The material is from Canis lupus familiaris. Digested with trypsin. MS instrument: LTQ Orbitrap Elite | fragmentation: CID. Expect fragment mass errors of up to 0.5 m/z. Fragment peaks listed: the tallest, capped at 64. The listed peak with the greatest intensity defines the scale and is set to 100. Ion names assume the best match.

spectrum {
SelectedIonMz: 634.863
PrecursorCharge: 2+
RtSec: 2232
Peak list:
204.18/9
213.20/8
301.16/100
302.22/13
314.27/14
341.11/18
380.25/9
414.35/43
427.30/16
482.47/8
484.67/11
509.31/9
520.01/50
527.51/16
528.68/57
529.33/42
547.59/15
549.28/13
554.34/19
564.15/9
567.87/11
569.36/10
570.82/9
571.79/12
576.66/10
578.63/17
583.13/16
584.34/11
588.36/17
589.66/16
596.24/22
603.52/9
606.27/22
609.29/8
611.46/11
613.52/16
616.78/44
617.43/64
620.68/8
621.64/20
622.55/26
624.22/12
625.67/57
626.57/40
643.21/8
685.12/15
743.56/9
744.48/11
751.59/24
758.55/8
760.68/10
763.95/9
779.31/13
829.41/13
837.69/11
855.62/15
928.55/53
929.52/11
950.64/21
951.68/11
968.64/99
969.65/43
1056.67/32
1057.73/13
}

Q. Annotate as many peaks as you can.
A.
204.18  y2 +GK
301.16  y3 +P
414.35  y4 +I
529.33  y5 +D
743.56  y7 +LT
928.55  y9 +GQ
1056.67  y10 +Q
528.68  y10^2
578.63  y11^2 +V
213.20  b2 +LV
341.11  b3 +Q
855.62  b8
968.64  b9 +I
380.25  b4-18
509.31  b5-17
950.64  b9-18
625.67  p-18^2
929.52  y9 iso1
951.68  b9-18 iso1
969.65  b9 iso1
1057.73  y10 iso1

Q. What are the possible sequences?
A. LVQGQLTDIPGK
Confidence: 99%

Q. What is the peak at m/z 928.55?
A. m/z 928.55 is assigned as y9, that is, the last 9 residues (GQLTDIPGK), charge 1+.